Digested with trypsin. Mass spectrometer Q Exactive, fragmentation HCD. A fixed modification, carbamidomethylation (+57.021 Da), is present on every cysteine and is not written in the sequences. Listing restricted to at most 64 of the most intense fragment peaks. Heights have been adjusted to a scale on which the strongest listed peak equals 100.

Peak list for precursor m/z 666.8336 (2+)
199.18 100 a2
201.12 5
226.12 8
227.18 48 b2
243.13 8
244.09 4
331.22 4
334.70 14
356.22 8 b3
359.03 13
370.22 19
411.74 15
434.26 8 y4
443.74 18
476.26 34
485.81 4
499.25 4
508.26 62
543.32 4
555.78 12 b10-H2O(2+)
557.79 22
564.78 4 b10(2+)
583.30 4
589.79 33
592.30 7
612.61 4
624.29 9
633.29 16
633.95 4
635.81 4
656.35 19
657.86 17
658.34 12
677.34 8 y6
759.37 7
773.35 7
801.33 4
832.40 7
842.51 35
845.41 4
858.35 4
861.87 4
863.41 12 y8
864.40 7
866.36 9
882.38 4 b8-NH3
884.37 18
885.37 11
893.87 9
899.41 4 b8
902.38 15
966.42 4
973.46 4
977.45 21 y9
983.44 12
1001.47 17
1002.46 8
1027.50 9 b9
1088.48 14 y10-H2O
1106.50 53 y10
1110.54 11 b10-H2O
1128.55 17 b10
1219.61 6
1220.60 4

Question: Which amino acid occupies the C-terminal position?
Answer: S = serine.

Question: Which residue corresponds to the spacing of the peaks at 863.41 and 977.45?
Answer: A gap of 114.04 fits asparagine (N), residue mass 114.04.

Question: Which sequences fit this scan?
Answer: IIENGENEKTVS [0.99]

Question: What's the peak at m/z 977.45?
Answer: Peak at m/z 977.45, assigned y9: the last 9 residues (NGENEKTVS), charge 1+.